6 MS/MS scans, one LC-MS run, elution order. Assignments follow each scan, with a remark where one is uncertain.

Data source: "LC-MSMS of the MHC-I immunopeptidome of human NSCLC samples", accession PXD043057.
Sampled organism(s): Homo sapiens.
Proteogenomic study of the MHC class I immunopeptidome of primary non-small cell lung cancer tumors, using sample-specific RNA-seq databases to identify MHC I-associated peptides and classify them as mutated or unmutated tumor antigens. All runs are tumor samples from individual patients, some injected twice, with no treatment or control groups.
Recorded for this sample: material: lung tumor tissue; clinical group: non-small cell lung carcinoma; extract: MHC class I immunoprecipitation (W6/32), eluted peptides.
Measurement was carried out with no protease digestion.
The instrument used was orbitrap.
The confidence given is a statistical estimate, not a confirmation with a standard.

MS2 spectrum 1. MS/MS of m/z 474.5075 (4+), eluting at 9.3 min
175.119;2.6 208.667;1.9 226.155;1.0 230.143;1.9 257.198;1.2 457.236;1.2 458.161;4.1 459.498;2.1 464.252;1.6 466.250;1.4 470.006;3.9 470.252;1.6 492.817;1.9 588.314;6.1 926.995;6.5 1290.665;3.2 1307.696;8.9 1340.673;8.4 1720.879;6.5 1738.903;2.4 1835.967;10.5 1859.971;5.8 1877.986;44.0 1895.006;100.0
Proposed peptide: RRLEQRQQPDEQRR
Conf.: high
Chemical formula: C75H131N33O25
Calculated monoisotopic mass: 1893.9994 Da
Bond coverage: 5 of 13
Organism: Homo sapiens
Order taken from the database: R2-E4, Q5-D10, Q12-R13
Fragment ions: y1 = 175.119 | y3^2+ = 230.143 | precursor-18^4+ = 470.006 | precursor-17^4+ = 470.252 | y4 = 588.314 | b10-17 = 1290.665 | b10 = 1307.696 | y10 = 1340.673 | b13 = 1720.879 | y13 = 1738.903 | precursor = 1895.006

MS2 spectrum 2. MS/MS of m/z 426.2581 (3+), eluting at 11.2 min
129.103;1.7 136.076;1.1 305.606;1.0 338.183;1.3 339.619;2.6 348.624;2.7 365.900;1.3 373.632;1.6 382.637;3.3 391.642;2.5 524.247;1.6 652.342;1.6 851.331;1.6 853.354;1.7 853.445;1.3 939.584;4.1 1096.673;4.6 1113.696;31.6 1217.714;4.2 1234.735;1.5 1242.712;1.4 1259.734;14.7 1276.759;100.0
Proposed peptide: RRAKLKADRY
Conf.: high
Chemical formula: C55H97N21O14
Calculated monoisotopic mass: 1275.7524 Da
Bond coverage: 3 of 9
Organism: Homo sapiens
Order taken from the database: R1-L5, A7-D8, R9-Y10
Fragment ions: imm(Y) = 136.076 | y2 = 338.183 | y4 = 524.247 | y5 = 652.342 | b8 = 939.584 | precursor = 1276.759

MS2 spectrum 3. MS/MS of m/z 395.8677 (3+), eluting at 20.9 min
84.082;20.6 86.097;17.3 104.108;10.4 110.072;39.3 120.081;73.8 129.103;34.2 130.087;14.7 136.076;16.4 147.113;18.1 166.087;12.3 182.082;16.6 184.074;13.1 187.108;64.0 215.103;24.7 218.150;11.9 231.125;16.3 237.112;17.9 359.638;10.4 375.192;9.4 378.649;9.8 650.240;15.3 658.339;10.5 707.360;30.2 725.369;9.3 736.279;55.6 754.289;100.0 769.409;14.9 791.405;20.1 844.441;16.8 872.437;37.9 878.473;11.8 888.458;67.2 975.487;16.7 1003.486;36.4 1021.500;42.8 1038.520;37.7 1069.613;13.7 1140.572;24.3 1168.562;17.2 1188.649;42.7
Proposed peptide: HRFAEKHNF
Conf.: moderate
Fragment ions: imm(K-17) = 84.082 | imm(H) = 110.072 | imm(F) = 120.081 | y1 = 166.087 | b6 = 769.409 | b7-18 = 888.458 | b8-17 = 1003.486

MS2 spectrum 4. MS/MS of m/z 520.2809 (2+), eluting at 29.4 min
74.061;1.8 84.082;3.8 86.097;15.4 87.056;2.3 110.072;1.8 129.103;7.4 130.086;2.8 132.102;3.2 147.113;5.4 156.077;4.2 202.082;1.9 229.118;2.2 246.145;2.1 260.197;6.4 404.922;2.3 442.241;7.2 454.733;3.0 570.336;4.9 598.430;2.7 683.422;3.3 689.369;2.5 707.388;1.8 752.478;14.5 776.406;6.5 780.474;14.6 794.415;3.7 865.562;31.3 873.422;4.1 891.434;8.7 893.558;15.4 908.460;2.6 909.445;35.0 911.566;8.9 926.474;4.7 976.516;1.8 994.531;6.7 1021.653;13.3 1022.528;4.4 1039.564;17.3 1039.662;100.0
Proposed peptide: KRFSSTSNL
Conf.: high
Chemical formula: C44H74N14O15
Calculated monoisotopic mass: 1038.5458 Da
Bond coverage: 3 of 8
Organism: Homo sapiens
Order taken from the database: K1-T6
Fragment ions: imm(T) = 74.061 | imm(K-17) = 84.082 | imm(L/I) = 86.097 | imm(N) = 87.056 | y1 = 132.102 | y2-17 = 229.118 | y2 = 246.145 | b8^2+ = 454.733 | b6-18 = 689.369 | b6 = 707.388 | b7-18 = 776.406 | b7 = 794.415 | b8-17 = 891.434 | b8 = 908.460
Likely co-fragmented peptide: GRIDKPILK, 2+, precursor 520.34. Ions: y1 = 147.113 | y2 = 260.197 | b4 = 442.241 | b5 = 570.336 | y5 = 598.430 | b7 = 780.474 | b8 = 893.558

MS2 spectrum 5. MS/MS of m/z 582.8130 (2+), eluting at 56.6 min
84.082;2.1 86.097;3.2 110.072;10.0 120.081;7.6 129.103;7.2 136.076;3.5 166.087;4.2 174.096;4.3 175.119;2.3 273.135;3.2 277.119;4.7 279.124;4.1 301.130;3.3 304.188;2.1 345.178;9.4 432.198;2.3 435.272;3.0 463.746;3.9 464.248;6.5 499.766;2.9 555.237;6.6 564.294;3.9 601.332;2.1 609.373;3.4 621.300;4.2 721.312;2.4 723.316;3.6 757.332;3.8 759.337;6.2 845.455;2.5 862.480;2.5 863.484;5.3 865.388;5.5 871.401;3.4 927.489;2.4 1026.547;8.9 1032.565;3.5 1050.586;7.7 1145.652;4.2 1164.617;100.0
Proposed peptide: YRMLPLSER
Conf.: high
Chemical formula: C51H85N15O14S
Calculated monoisotopic mass: 1163.6121 Da
Bond coverage: 3 of 8
Organism: Homo sapiens
Order taken from the database: Y1-R2, M3-L4, P5-E8
Fragment ions: imm(L/I) = 86.097 | imm(Y) = 136.076 | y1 = 175.119 | b4 = 564.294 | y5 = 601.332 | y7 = 845.455 | precursor = 1164.617

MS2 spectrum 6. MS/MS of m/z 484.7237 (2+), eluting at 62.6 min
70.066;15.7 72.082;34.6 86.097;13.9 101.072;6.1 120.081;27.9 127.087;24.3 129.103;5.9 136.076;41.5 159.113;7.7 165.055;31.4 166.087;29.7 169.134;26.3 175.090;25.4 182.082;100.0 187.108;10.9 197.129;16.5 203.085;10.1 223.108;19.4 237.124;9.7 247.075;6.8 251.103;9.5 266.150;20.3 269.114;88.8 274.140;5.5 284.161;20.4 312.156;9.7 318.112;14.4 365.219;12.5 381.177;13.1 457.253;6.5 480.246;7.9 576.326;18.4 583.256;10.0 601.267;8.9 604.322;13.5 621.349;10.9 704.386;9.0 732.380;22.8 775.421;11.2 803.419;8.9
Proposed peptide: AMDPVSVSY
Conf.: very high
Chemical formula: C42H65N9O15S
Calculated monoisotopic mass: 967.4321 Da
Bond coverage: 5 of 8
Organism: Homo sapiens
Order taken from the database: A1-M2, P4-S6
Fragment ions: imm(P) = 70.066 | imm(V) = 72.082 | imm(Y) = 136.076 | internal VS-28 = 159.113 | internal PV-28 = 169.134 | a2 = 175.090 | y1 = 182.082 | internal VS = 187.108 | internal PV = 197.129 | b2 = 203.085 | internal MD = 247.075 | y2-18 = 251.103 | internal PVS-18 = 266.150 | y2 = 269.114 | internal SVS = 274.140 | internal PVS = 284.161 | internal DPV = 312.156 | b3 = 318.112 | b6-18 = 583.256 | b6 = 601.267
Likely co-fragmented peptide: ARAGTFQAF, 2+, precursor 484.75. Ions: y1 = 166.087 | y2 = 237.124 | b5 = 457.253 | b6 = 604.322 | b7 = 732.380 | b8 = 803.419